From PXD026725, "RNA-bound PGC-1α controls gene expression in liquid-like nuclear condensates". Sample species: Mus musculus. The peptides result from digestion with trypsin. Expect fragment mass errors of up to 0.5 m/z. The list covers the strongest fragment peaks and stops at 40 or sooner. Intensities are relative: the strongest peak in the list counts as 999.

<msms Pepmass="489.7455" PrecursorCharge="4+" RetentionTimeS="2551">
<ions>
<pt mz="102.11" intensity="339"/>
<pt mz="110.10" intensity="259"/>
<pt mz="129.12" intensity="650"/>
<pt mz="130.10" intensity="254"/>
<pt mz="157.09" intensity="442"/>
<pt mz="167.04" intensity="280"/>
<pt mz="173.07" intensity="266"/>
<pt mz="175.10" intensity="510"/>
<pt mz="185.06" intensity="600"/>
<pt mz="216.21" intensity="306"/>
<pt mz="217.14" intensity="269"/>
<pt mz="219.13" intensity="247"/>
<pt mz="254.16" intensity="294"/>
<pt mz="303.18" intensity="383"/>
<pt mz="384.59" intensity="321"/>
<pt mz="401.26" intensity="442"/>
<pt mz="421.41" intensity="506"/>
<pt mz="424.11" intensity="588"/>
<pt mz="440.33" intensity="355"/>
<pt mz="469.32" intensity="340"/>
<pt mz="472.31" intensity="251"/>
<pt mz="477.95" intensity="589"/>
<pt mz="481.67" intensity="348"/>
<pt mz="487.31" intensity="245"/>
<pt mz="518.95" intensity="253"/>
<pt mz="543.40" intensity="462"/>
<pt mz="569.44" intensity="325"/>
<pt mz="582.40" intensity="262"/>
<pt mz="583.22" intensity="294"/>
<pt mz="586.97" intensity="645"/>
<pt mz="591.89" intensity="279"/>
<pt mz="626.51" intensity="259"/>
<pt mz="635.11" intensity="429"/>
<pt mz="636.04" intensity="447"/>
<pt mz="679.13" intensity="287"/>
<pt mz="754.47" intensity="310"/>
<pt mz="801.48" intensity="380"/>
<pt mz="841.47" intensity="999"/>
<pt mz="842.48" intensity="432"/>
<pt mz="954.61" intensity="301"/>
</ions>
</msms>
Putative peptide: TNSPSISPSMLSNAEHKR (99%)
Formula: C80H134N26O29S | Monoisotopic mass: 1954.9531 Da | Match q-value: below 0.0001 | Measured neutral mass: 1954.953 Da
Fragment matches:
  110.10 H immonium
  157.09 y1-H2O
  175.10 y1
  216.21 b2
  303.18 b3 or y2
  421.41 y7^2
  424.11 y11^3
  440.33 y3
  477.95 y8^2
  487.31 b5
  543.40 y9^2
  569.44 y4
  582.40 b6-H2O
  583.22 b6-NH3
  586.97 y10^2
  626.51 y11-H2O^2
  679.13 y12^2
  754.47 y6
  841.47 y7
  842.48 y7 isotope
  954.61 y8